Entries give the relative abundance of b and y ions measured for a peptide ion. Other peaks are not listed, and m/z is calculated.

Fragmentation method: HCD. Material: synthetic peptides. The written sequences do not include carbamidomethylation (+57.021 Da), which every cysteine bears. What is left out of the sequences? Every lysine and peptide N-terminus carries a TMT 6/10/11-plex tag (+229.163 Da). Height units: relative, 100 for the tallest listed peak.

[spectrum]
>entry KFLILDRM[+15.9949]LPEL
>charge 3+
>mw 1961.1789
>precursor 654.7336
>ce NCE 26
Peak m/z | RelativeIntensity | ion
:-: | :-: | :-:
132.102 | 7 | y1+
294.218 | 29 | b1++
358.197 | 86 | y3+
367.752 | 29 | b2++
424.294 | 100 | b3++
480.836 | 57 | b4++
537.378 | 21 | b5++
594.891 | 64 | b6++
672.942 | 14 | b7++
774.418 | 14 | y6+
803.002 | 29 | b9++
1002.529 | 7 | y8+
1115.613 | 7 | y9+

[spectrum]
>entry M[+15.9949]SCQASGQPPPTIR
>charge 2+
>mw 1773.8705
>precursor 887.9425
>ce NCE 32
Peak m/z | RelativeIntensity | ion
:-: | :-: | :-:
175.119 | 30 | y1+
288.203 | 5 | y2+
377.206 | 15 | b1+
389.251 | 2 | y3+
464.238 | 4 | b2+
486.303 | 8 | y4+
583.356 | 20 | y5+
624.268 | 4 | b3+
680.409 | 100 | y6+
752.327 | 7 | b4+
808.468 | 5 | y7+
823.364 | 7 | b5+
865.489 | 16 | y8+
910.396 | 4 | b6+
952.521 | 19 | y9+
967.417 | 6 | b7+
1023.558 | 16 | y10+
1095.476 | 49 | b8+
1151.617 | 13 | y11+
1192.529 | 2 | b9+
1311.647 | 16 | y12+
1398.679 | 28 | y13+
1600.766 | 3 | b13+

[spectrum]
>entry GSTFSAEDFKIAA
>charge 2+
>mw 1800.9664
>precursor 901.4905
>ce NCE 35
Peak m/z | RelativeIntensity | ion
:-: | :-: | :-:
287.192 | 13 | b1+
374.224 | 16 | b2+
447.268 | 9 | y6++
475.271 | 19 | b3+
622.340 | 18 | b4+
631.434 | 14 | y4+
709.372 | 15 | b5+
764.906 | 100 | b10++
778.502 | 44 | y5+
780.409 | 11 | b6+
821.448 | 50 | b11++
856.967 | 30 | b12++
893.529 | 11 | y6+
909.452 | 15 | b7+
1022.572 | 7 | y7+
1024.479 | 51 | b8+
1093.609 | 6 | y8+
1171.547 | 10 | b9+
1180.641 | 10 | y9+
1327.710 | 4 | y10+
1428.757 | 2 | y11+
1515.789 | 2 | y12+

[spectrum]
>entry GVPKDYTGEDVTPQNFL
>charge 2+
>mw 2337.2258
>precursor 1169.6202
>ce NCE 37
Peak m/z | RelativeIntensity | ion
:-: | :-: | :-:
279.170 | 4 | y2+
287.192 | 13 | b1+
386.260 | 29 | b2+
393.213 | 3 | y3+
521.272 | 1 | y4+
618.325 | 16 | y5+
638.869 | 3 | b8++
703.390 | 9 | b9++
719.372 | 3 | y6+
760.904 | 100 | b10++
810.438 | 21 | b11++
840.571 | 5 | b4+
860.962 | 26 | b12++
909.488 | 4 | b13++
955.598 | 23 | b5+
973.517 | 5 | b14++
1030.539 | 3 | b15++
1118.661 | 3 | b6+
1219.709 | 4 | b7+
1276.730 | 1 | b8+
1405.773 | 3 | b9+
1520.800 | 19 | b10+
1619.868 | 5 | b11+
1720.916 | 3 | b12+